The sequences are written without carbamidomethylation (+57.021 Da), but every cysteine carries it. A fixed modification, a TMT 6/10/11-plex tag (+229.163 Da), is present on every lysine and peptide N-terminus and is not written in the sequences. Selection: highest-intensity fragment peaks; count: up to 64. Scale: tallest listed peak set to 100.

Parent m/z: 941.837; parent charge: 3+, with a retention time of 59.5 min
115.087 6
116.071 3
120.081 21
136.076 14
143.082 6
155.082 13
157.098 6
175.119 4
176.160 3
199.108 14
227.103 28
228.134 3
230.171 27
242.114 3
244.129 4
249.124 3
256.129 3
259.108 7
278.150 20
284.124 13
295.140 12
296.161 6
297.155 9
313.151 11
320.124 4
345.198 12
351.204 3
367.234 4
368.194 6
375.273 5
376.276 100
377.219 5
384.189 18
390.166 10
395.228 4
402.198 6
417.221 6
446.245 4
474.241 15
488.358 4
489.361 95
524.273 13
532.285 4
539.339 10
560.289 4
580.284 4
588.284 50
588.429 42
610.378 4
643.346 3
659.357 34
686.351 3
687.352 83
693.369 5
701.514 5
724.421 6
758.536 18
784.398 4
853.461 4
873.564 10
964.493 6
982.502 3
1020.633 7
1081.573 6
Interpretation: DENVPPTVEFGPEYFDGLVIK (confidence 0.99)
Explained intensity: 79%
Bond coverage: 14 of 20
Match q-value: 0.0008
Protein: Titin (Ttn, A2ASS6)
Organism: Mus musculus
Stretches of unproven order: P6-T7, E9-Y14
Fragment annotation: 376.276 (y1), 489.361 (y2), 687.352 (b4), 588.284 (b3), 588.429 (y3), 659.357 (a4), 227.103 (internal PE), 230.171 (tag ion), 120.081 (Imm-F), 278.150 (internal PPT-H2O), 758.536 (y5), 474.241 (b2), 199.108 (internal PT), 136.076 (Imm-Y), 155.082 (internal GP), 284.124 (internal GPE), 524.273 (internal PPTVE), 345.198 (b1), 390.166 (internal PEY), 873.564 (y6), 1020.633 (y7), 296.161 (internal PPT), 964.493 (b7-H2O), 1081.573 (b8), 701.514 (y4), 560.289 (a3), 320.124 (internal FDG), 784.398 (b5), 395.228 (internal VPPT), 446.245 (a2), 982.502 (b7)

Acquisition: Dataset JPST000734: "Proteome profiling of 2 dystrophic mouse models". Sampled organism(s): Mus musculus. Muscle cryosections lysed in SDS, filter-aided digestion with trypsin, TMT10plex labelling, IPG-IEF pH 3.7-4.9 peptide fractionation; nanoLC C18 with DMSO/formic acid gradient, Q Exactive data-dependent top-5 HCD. Sample conditions: strain: C57BL/6 background; material: tibialis anterior muscle; health: mixed: healthy and Duchenne muscular dystrophy models; time: 80 weeks of age; multiplexed genotypes: wild type, mdx, mdx52 (3 mice each); fraction: IEF fraction 02. The proteins had been digested by trypsin. The spectra come from Q Exactive, and fragmentation was by HCD.